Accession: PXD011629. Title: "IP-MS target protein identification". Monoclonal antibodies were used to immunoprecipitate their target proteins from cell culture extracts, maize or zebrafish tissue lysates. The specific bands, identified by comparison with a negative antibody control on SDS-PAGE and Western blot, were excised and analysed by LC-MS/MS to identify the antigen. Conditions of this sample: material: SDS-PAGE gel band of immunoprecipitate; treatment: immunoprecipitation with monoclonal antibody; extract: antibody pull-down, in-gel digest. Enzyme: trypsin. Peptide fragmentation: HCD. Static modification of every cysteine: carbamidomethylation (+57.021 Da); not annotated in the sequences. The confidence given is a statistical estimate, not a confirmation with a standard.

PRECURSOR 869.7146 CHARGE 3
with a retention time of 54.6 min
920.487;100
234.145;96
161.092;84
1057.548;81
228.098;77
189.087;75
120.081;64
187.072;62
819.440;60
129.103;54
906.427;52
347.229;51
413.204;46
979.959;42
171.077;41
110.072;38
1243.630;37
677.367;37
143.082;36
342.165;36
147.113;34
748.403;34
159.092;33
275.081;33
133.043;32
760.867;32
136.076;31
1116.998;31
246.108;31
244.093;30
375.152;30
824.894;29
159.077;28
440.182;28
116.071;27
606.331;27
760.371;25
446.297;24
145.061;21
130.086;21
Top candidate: TSGEGGCFYEFEWHTAAACVLSK [confident, 99%]
Theoretical neutral mass: 2606.1206 Da | Mass error: +0.5 ppm | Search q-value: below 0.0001 | Source protein: Cation-independent mannose-6-phosphate receptor (IGF2R, P11717) | Taxon: Homo sapiens | Neutral mass: 2606.122 Da | Residues whose order the peaks leave open: T1-S2, G5-C7, F11-E12
Explained peaks: 147.113 (y1), 234.145 (y2), 347.229 (y3), 446.297 (y4), 606.331 (y5), 677.367 (y6), 748.403 (y7), 819.440 (y8), 920.487 (y9), 1057.548 (y10), 1243.630 (y11), 760.371 (y13++), 824.894 (y14++), 906.427 (y15++), 979.959 (y16++), 1116.998 (y19++), 189.087 (b2), 246.108 (b3), 375.152 (b4), 129.103 (y1-H2O), 130.086 (y1-NH3), 171.077 (b2-H2O), 228.098 (b3-H2O), 161.092 (a2), 143.082 (int. AA), 145.061 (int. SG), 159.077 (int. GE-CO), 187.072 (int. GE), 244.093 (int. GEG), 275.081 (int. GGC), 440.182 (int. FYE), 110.072 (imm(H)), 120.081 (imm(F)), 133.043 (imm(C(cam))), 136.076 (imm(Y)), 159.092 (imm(W)), 760.867 (y13++ isotope)